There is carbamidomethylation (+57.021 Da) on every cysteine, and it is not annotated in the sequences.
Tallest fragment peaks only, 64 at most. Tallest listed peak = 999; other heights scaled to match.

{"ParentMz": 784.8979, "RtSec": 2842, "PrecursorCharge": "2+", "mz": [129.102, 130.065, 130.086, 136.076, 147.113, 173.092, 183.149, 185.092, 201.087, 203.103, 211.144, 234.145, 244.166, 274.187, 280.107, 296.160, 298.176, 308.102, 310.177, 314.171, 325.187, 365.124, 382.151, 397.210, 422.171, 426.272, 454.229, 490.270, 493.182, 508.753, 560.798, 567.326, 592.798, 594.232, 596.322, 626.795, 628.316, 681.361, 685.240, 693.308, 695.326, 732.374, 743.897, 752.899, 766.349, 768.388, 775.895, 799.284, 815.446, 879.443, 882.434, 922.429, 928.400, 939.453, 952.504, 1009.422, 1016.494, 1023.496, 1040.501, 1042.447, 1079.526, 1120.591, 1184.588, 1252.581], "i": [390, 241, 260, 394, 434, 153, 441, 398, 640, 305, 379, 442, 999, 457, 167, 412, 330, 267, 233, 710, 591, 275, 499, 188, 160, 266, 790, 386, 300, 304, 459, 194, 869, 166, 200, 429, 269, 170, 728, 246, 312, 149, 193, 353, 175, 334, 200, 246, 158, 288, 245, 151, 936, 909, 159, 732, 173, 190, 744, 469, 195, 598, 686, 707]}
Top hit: EALAPAHFNQPM[Oxidation]VK (firm)
Modified residues: oxidation on M12; Molecular formula: C70H109N19O20S; Monoisotopic mass: 1567.7817 Da; Explained intensity: 36%; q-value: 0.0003; Source protein: Putative nitroreductase family protein (PBR_1659, D8DVQ1); Taxon: Segatella baroniae; Residues the ladder does not order: E1-A2, P5-A6, N9-Q10, P11-V13
Ions assigned: y1 = 147.113, y4 = 490.270, y6 = 732.374, y7 = 879.443, y8 = 1016.494, y8^2 = 508.753, y10 = 1184.588, y10^2 = 592.798, y11^2 = 628.316, b2 = 201.087, b3 = 314.171, b10 = 1079.526, y1-H2O = 129.102, y1-NH3 = 130.086, y4-CH4SO = 426.272, y7-CH4SO = 815.446, y8-CH4SO = 952.504, y10-CH4SO = 1120.591, y10-CH4SO^2 = 560.798, b3-H2O = 296.160, a2 = 173.092, p-CH4SO^2 = 752.899, p-H2O^2 = 775.895, int. PAHFNQ = 695.326

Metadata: Origin (species): Segatella baroniae B14. Sample details: strain: B14; material: cells; medium: M2-B. Protein cleavage by trypsin. The measurements used Q Exactive HF as the mass spectrometer and HCD for fragmentation.